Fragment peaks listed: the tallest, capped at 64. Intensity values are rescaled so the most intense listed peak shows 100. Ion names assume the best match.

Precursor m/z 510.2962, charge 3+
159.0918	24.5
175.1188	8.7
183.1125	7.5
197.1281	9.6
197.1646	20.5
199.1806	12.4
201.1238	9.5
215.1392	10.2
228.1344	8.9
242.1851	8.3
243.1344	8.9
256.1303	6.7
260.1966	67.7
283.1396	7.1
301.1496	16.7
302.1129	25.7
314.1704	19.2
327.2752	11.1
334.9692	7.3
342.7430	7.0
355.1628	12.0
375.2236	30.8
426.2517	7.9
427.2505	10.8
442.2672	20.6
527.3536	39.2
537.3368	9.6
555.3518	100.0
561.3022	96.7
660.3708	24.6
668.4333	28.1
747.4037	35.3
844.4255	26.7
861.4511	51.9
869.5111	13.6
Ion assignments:
mz,ion
260.1966,y2+ +LK
375.2236,y3+ +D
561.3022,y4+ +W
660.3708,y5+ +V
747.4037,y6+ +S
861.4511,y7+ +N
242.1851,b2+ +KI
442.2672,b4+ +AE
555.3518,b5+ +I
668.4333,b6+ +I
869.5111,b8+ +NS
844.4255,y7-NH3+
537.3368,b5-H2O+
426.2517,b8-H2O++
527.3536,a5+
215.1392,internal-EI-CO
228.1344,internal-IN
243.1344,internal-EI
283.1396,internal-NSV-H2O
301.1496,internal-NSV
302.1129,internal-WD
314.1704,internal-IAE
159.0918,imm W
Peptide matches:
#1 KIAEIINSVWDLK 0.99
Mods: none
Calculated monoisotopic mass: 1527.8661 Da
Error: +0.5 ppm
Explained intensity: 85%
Backbone bonds with an ion: 9 of 12
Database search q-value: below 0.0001
Source protein: DNA ligase (ligA, O66880)
Residues: 556-568
Species: Aquifex aeolicus
Measured neutral mass: 1527.867 Da
Order not shown by the fragments: K1-I2, A3-E4, L12-K13

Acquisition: Sample organism: Aquifex aeolicus. Conditions of this sample: strain: VF5; material: cells; medium: SME mineral medium with H2/CO2 and thiosulfate; time: late exponential phase; extract: soluble fraction. enzyme=trypsin. MS/MS on Q Exactive, fragmentation by HCD.